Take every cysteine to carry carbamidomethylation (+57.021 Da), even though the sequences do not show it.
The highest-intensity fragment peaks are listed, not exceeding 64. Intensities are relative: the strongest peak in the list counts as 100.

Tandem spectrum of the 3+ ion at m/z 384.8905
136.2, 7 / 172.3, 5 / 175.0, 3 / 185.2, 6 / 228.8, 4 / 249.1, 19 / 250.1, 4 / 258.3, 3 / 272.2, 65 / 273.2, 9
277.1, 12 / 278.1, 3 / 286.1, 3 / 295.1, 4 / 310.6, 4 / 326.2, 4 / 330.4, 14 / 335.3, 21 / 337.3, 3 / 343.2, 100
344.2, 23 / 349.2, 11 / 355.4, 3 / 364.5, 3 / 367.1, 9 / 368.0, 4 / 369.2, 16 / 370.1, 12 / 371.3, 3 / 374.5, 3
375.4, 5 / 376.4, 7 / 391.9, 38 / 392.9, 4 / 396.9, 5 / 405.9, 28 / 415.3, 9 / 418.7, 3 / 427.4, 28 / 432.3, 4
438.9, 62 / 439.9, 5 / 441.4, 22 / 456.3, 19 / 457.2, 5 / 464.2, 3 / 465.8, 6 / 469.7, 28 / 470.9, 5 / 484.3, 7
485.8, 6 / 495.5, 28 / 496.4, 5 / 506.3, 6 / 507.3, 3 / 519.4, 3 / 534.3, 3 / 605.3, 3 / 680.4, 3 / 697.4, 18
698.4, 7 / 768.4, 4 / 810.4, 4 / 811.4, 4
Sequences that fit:
  YIKEYLAPR | uncertain
  YLKEYLAPR | uncertain
Leucine and isoleucine cannot be told apart here.
Fragment matches (top candidate):
m/z 175.0: y1 +R
m/z 272.2: y2 +P
m/z 343.2: y3 +A
m/z 456.3: y4 +L
m/z 228.8: y4++
m/z 438.9: y7++ +KEY
m/z 495.5: y8++ +I
m/z 277.1: b2 +YI
m/z 534.3: b4 +KE
m/z 697.4: b5 +Y
m/z 349.2: b5++
m/z 810.4: b6 +L
m/z 405.9: b6++
m/z 441.4: b7++ +A
m/z 249.1: a2
m/z 457.2: y4 iso1
m/z 698.4: b5 iso1

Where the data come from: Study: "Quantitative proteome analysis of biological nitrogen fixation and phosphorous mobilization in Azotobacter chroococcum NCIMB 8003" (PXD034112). Recorded for this sample: organism: Azotobacter chroococcum; strain: NCIMB 8003; material: cells. Proteolysis: trypsin. Fragmentation was carried out by CID, with Orbitrap Fusion as the instrument. Fragment masses are of low resolution, good to about 0.5 m/z.